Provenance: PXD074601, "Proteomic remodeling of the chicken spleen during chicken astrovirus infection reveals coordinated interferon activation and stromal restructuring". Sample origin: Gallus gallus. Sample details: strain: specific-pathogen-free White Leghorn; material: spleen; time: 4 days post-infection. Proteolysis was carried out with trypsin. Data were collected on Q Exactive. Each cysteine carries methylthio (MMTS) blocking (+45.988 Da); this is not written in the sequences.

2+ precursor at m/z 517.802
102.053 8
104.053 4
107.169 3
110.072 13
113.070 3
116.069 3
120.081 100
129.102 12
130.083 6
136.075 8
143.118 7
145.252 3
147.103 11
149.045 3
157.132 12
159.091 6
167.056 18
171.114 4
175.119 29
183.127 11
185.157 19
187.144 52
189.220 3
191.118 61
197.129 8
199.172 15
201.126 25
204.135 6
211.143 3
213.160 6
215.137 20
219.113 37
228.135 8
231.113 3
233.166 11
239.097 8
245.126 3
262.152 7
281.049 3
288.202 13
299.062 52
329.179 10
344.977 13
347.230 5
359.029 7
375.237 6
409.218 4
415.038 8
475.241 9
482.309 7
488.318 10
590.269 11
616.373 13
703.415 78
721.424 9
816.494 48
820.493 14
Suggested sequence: AFISQLLSR (almost certain)
Molecular formula: C47H79N13O13 | Monoisotopic mass: 1033.5920 Da | Matched intensity: 45% | Cleavages seen: 7 of 8 | Measured neutral mass: 1033.589 Da | Order not fixed by the main ion series: A1-F2
Interpreted peaks: 120.081 imm(F) | 703.415 y6 | 191.118 a2 | 816.494 y7 | 219.113 b2 | 175.119 y1 | 616.373 y5 | 488.318 y4 | 262.152 y2 | 375.237 y3 | 245.126 y2-NH3